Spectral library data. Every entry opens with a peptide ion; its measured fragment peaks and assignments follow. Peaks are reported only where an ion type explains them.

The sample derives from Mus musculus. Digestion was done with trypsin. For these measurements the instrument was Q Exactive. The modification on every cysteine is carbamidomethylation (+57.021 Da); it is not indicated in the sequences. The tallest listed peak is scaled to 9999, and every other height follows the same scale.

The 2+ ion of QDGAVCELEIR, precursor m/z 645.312
819.403  9999 y6 / 918.473  4426 y7 / 636.306  4135 prec-H2O++ / 1046.532  4106 y9 / 288.203  3728 y2 / 175.119  2783 y1 / 659.371  2763 y5 / 355.125  2673 b4-NH3 / 530.330  2412 y4 / 284.088  1727 b3-NH3
215.139  1709 internal EL-CO / 227.067  1642 b2-NH3 / 1161.559  1461 y10 / 989.508  1289 y8 / 244.093  1238 b2 / 290.080  1174 internal CE / 354.141  1158 b4-H2O / 243.134  1097 internal EL / 226.083  1021 b2-H2O / 417.246  938 y3
283.104  864 b3-H2O / 984.412  785 b9-H2O / 301.114  603 b3
Confidence: 99%